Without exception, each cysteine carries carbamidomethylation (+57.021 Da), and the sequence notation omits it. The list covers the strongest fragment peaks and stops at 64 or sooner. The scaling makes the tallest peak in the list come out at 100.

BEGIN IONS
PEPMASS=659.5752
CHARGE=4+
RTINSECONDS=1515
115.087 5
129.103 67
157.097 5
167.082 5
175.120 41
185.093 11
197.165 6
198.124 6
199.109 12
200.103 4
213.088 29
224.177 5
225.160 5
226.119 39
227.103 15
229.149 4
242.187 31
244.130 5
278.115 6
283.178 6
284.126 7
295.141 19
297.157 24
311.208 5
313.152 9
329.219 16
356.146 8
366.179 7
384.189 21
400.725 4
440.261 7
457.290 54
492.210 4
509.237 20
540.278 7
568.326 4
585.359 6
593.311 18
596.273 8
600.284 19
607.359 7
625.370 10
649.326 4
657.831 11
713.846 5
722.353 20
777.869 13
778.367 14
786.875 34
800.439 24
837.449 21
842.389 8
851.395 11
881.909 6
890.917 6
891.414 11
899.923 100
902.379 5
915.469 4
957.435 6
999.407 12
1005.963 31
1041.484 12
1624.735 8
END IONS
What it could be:
* LKSPQAPDPEEEENRDSQQPGKR 98%
Calculated mass: 2634.2634 Da
Source protein: Fanconi anemia group E protein (FANCE, Q9HB96)
Residues: 178-200
Species: Homo sapiens
Identified fragments: 899.923 -> y15++ | 457.290 -> y4 | 175.120 -> y1 | 226.119 -> internal PQ | 786.875 -> y13++ | 242.187 -> b2 | 1005.963 -> y17++ | 213.088 -> internal PD | 800.439 -> y7 | 297.157 -> internal PQA | 384.189 -> internal SPQA | 837.449 -> b8 | 722.353 -> y12++ | 509.237 -> internal PQAPD | 295.141 -> internal SPQ-H2O | 600.284 -> y15+++ | 593.311 -> y10++ | 329.219 -> b3 | 227.103 -> internal PE | 778.367 -> b21+++ | 777.869 -> y13-H2O++ | 1041.484 -> y18++ | 199.109 -> internal PE-CO | 891.414 -> y15-NH3++ | 185.093 -> internal SP | 851.395 -> y14++ | 657.831 -> y11++ | 625.370 -> b6 | 313.152 -> internal SPQ | 356.146 -> internal PEE | 842.389 -> y14-H2O++ | 607.359 -> b6-H2O | 440.261 -> y4-NH3 | 284.126 -> internal APD | 890.917 -> y15-H2O++ | 283.178 -> internal PGK | 198.124 -> internal PQ-CO | 957.435 -> y16++ | 311.208 -> b3-H2O | 224.177 -> b2-H2O | 713.846 -> y12-NH3++ | 167.082 -> internal SP-H2O | 225.160 -> b2-NH3 | 157.097 -> internal SP-CO | 400.725 -> y7++ | 915.469 -> y8 | 200.103 -> internal QA | 568.326 -> y5-NH3 | 229.149 -> y4++

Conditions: The biological source of the sample is Homo sapiens. Digest: trypsin. Which fragmentation method? HCD.